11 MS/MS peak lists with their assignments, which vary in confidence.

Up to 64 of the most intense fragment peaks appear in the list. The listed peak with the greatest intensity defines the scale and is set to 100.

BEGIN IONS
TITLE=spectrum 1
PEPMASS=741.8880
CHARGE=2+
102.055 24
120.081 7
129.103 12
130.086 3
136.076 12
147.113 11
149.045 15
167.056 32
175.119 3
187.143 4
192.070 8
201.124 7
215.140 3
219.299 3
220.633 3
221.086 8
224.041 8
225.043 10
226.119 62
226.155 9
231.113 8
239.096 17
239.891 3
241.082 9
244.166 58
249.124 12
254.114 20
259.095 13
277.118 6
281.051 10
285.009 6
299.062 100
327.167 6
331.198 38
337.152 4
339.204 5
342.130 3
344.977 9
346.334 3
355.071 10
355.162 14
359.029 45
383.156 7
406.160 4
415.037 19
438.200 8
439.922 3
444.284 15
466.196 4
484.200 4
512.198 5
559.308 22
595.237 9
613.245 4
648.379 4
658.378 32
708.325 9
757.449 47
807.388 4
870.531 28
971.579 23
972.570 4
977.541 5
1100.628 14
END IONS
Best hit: N[-17.0265]GVEETLVVDLSPK
ID confidence: 0.70
Next best: other (confidence 0.30)
Neutral mass: 1481.761 Da
Fragment assignments:
- 102.055: E immonium
- 129.103: y1-H2O
- 130.086: y1-NH3
- 147.113: y1
- 187.143: int. TL-CO
- 201.124: int. LS
- 215.140: int. TL
- 226.119: a3
- 226.155: y2-H2O
- 241.082: int. EE-H2O
- 244.166: y2
- 254.114: b3
- 259.095: int. EE
- 331.198: y3
- 355.162: a4
- 383.156: b4
- 444.284: y4
- 512.198: b5
- 559.308: y5
- 595.237: b6-H2O
- 613.245: b6
- 658.378: y6
- 708.325: b7-H2O
- 757.449: y7
- 807.388: b8-H2O
- 870.531: y8
- 971.579: y9
- 1100.628: y10

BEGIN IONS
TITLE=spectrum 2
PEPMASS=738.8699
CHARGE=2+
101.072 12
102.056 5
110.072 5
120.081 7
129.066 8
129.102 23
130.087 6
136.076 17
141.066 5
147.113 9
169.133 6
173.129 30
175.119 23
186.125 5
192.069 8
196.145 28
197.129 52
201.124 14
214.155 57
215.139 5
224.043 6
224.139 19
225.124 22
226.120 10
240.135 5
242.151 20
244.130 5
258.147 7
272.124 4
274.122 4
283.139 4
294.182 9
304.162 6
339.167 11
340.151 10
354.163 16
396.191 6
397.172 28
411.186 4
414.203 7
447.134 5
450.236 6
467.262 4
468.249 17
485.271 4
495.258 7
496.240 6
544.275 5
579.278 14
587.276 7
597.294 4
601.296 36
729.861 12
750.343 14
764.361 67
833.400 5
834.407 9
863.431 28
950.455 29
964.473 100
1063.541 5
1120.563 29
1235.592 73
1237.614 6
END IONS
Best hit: QLDGVTVYGPE[+14.0157]ER
ID confidence: 0.80
Next best: QLDGVTVYGPEE[+14.0157]R (confidence 0.05)
The site of the modification is ambiguous.
Source protein: Cysteine desulfurase SufS (sufS, O32164) | Neutral mass: 1475.725 Da
Fragment assignments under the best match:
- 101.072: a1
- 102.056: E immonium
- 136.076: Y immonium
- 173.129: int. VT-CO
- 175.119: y1
- 201.124: int. VT
- 214.155: a2
- 224.139: b2-H2O
- 225.124: b2-NH3
- 240.135: int. GVT-H2O
- 242.151: b2
- 258.147: int. GVT
- 272.124: int. DGV
- 304.162: y2
- 339.167: b3-H2O
- 340.151: b3-NH3
- 396.191: b4-H2O
- 397.172: b4-NH3
- 414.203: b4
- 495.258: b5-H2O
- 496.240: b5-NH3
- 544.275: y4
- 597.294: b6-NH3
- 601.296: y5
- 729.861: parent-H2O^2
- 764.361: y6
- 863.431: y7
- 964.473: y8
- 1063.541: y9
- 1120.563: y10
- 1235.592: y11

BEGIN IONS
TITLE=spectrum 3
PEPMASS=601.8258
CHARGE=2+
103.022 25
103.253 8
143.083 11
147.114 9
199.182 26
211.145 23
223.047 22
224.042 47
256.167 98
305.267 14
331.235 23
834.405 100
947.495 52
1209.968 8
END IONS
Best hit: AAILGMDAEALK
ID confidence: 0.90
Precursor mass error: -0.5 ppm | Source protein: Malonyl CoA-acyl carrier protein transacylase (fabD, P71019) | Neutral mass: 1201.637 Da | Cleavage: one end was not made by the enzyme
Fragment assignments:
- 143.083: b2
- 147.114: y1
- 256.167: b3
- 331.235: y3
- 834.405: y8
- 947.495: y9

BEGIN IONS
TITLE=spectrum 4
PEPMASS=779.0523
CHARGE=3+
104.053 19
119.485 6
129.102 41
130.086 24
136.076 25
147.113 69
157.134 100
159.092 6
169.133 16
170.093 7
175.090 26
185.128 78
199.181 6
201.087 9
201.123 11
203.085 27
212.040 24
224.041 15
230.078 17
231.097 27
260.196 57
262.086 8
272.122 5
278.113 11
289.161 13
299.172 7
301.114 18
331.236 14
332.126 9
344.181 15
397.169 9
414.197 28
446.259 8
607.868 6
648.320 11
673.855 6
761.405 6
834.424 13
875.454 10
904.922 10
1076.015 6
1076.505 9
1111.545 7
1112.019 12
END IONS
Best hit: not identified
Neutral mass: 2334.135 Da

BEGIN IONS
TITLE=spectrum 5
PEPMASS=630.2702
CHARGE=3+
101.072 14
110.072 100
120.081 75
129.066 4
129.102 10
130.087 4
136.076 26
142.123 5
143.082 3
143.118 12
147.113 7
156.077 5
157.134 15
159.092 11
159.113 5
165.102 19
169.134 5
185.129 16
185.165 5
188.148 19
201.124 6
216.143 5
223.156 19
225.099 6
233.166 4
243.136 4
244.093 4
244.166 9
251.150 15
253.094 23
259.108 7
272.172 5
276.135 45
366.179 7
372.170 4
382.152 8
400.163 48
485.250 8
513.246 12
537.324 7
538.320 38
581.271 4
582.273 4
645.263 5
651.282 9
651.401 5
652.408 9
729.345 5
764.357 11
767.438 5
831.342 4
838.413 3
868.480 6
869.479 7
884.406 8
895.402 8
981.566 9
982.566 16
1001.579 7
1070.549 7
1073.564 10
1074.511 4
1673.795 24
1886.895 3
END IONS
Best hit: RSGNDN[+0.9840]WYMLSMEER
ID confidence: 0.35
Next best: RSGN[+0.9840]DNWYMLSMEER (confidence 0.20); other (confidence 0.45)
The site of the modification is ambiguous.
Neutral mass: 1887.789 Da
Fragment assignments under the best match:
- 136.076: Y immonium
- 159.092: W immonium
- 216.143: a2
- 645.263: b6
- 651.282: y5
- 764.357: y6
- 831.342: b7
- 895.402: y7

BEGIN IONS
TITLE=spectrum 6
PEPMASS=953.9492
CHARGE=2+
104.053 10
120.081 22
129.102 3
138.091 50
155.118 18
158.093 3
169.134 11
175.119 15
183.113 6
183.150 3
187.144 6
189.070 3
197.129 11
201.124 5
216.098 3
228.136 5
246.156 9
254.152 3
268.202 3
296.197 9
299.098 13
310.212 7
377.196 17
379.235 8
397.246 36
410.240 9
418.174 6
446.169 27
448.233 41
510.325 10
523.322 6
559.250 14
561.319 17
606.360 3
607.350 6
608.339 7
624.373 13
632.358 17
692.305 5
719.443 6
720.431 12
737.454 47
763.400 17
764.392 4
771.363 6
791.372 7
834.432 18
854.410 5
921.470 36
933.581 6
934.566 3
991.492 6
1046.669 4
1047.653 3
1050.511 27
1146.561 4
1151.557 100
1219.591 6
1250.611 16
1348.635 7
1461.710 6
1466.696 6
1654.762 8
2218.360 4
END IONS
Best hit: SN[-17.0265]NFIEDISIVMEEQR
ID confidence: 0.35
Next best: SNN[-17.0265]FIEDISIVMEEQR (confidence 0.35); other (confidence 0.30)
The site of the modification is ambiguous.
Neutral mass: 1905.884 Da
Fragment assignments under the best match:
- 104.053: M immonium
- 120.081: F immonium
- 158.093: y1-NH3
- 175.119: y1
- 299.098: b3
- 418.174: a4
- 446.169: b4
- 559.250: b5
- 692.305: y5
- 791.372: y6
- 991.492: y8
- 1219.591: y10
- 1348.635: y11
- 1461.710: y12

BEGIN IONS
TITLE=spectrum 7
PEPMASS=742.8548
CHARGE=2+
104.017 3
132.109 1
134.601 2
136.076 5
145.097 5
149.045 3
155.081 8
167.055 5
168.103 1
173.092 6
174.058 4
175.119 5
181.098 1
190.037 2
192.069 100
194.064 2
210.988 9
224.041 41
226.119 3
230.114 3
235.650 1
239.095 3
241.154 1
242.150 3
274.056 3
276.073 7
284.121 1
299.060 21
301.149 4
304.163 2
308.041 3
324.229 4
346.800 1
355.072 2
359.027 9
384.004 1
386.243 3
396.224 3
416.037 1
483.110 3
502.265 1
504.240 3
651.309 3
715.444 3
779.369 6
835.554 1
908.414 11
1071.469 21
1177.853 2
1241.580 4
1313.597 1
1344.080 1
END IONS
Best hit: ATAGLYEQFGE[+14.0157]ER
ID confidence: 0.80
Next best: ATAGLYEQFGEE[+14.0157]R (confidence 0.05)
The site of the modification is ambiguous.
Source protein: 2-oxoisovalerate dehydrogenase subunit beta (bfmBAB, P37941) | Neutral mass: 1483.695 Da
Fragment assignments under the best match:
- 136.076: Y immonium
- 145.097: a2
- 155.081: b2-H2O
- 173.092: b2
- 175.119: y1
- 226.119: b3-H2O
- 230.114: int. TAG
- 242.150: int. AGL
- 301.149: b4
- 304.163: y2
- 396.224: b5-H2O
- 504.240: y4
- 651.309: y5
- 779.369: y6
- 908.414: y7
- 1071.469: y8
- 1241.580: y10

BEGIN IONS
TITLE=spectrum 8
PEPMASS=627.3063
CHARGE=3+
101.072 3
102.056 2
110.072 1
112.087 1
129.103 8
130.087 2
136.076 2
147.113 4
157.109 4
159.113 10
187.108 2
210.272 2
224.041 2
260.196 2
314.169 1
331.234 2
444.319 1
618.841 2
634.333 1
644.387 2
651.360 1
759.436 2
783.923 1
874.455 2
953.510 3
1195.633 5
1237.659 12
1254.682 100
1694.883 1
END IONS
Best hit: LPHGTQQDEDDAQ[+0.9840]LALK
ID confidence: 0.85
Next best: other (confidence 0.15)
Precursor mass error: +0.6 ppm | Source protein: NH(3)-dependent NAD(+) synthetase (nadE, P08164) | Neutral mass: 1878.897 Da
Fragment assignments:
- 101.072: Q immonium
- 102.056: E immonium
- 110.072: H immonium
- 129.103: y1-H2O
- 130.087: y1-NH3
- 147.113: y1
- 260.196: y2
- 331.234: y3
- 444.319: y4
- 634.333: b6
- 759.436: y7
- 874.455: y8

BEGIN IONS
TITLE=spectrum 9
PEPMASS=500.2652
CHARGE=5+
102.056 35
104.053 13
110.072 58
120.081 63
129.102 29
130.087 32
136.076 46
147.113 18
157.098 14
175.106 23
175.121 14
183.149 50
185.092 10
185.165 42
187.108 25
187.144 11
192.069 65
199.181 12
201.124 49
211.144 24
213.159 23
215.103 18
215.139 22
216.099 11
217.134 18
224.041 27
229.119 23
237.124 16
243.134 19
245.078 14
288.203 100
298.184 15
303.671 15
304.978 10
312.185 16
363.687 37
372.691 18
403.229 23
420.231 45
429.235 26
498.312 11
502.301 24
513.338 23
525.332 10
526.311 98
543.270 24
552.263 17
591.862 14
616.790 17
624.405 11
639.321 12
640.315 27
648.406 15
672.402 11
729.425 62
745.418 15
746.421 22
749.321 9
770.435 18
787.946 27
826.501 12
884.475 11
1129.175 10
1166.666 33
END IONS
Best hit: HTAPHVTLMDEVDVTNLVAHR[+14.0157]K
ID confidence: 0.35
Next best: other (confidence 0.65)
Neutral mass: 2496.290 Da
Fragment assignments:
- 102.056: E immonium
- 104.053: M immonium
- 110.072: H immonium
- 129.102: y1-H2O
- 130.087: y1-NH3
- 147.113: y1
- 363.687: b7-H2O^2
- 372.691: b7^2
- 420.231: b8-H2O^2
- 429.235: b8^2
- 525.332: y4
- 543.270: b10-H2O^2
- 552.263: b10^2
- 616.790: b11^2
- 624.405: y5
- 1166.666: y10

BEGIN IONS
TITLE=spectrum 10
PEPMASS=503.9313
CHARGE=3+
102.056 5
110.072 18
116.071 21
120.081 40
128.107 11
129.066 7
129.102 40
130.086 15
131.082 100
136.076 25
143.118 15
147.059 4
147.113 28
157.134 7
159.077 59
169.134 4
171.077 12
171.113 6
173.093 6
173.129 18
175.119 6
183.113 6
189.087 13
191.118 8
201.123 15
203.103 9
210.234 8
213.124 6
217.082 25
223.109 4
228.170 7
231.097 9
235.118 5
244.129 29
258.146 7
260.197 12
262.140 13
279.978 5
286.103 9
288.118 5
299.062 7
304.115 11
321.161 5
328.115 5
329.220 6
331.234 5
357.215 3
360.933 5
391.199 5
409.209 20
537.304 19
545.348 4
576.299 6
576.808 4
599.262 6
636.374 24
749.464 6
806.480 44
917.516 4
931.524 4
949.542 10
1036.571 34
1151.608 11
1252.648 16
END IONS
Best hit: SAVTDSE[+14.0157]GIVKFDK
ID confidence: 0.90
Precursor mass error: -0.1 ppm | Source protein: Tryptophan--tRNA ligase (trpS, P21656) | Neutral mass: 1508.772 Da
Fragment assignments:
- 120.081: F immonium
- 129.102: y1-H2O
- 130.086: y1-NH3
- 131.082: a2
- 143.118: int. AV-CO
- 147.113: y1
- 159.077: b2
- 171.113: int. AV
- 173.129: int. VT-CO
- 183.113: int. VT-H2O
- 189.087: int. TD-CO
- 201.123: int. VT
- 203.103: int. SE[+14.0157]-CO
- 217.082: int. TD
- 228.170: int. VK
- 231.097: int. SE[+14.0157]
- 244.129: y2-H2O
- 258.146: b3
- 262.140: y2
- 286.103: int. TDS-H2O
- 288.118: int. SE[+14.0157]G
- 304.115: int. TDS
- 391.199: y3-H2O
- 409.209: y3
- 537.304: y4
- 576.299: y10^2
- 636.374: y5
- 749.464: y6
- 806.480: y7
- 931.524: y8-H2O
- 949.542: y8
- 1036.571: y9
- 1151.608: y10
- 1252.648: y11

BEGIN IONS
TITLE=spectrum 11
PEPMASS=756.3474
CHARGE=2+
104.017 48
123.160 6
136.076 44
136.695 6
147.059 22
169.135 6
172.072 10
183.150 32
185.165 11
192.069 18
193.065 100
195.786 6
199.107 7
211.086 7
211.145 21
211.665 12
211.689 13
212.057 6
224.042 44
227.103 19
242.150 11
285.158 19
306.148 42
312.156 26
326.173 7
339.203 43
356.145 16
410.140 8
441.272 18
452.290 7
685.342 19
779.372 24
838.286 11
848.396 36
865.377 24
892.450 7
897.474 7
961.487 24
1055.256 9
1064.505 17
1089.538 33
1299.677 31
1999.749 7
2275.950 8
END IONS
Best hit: GNIVDGDQIMYIC[+71.0371]
ID confidence: 0.65
Next best: other (confidence 0.35)
Neutral mass: 1510.680 Da
Fragment assignments:
- 136.076: Y immonium
- 172.072: b2
- 193.065: y1
- 285.158: b3
- 306.148: y2

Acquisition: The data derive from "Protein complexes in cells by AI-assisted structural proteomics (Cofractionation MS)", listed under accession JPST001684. The sample comes from Bacillus subtilis subsp. subtilis str. 168. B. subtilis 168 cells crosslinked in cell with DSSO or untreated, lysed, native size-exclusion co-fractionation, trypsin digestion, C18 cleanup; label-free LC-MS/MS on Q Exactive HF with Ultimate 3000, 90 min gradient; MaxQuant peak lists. Protease for the digest: trypsin.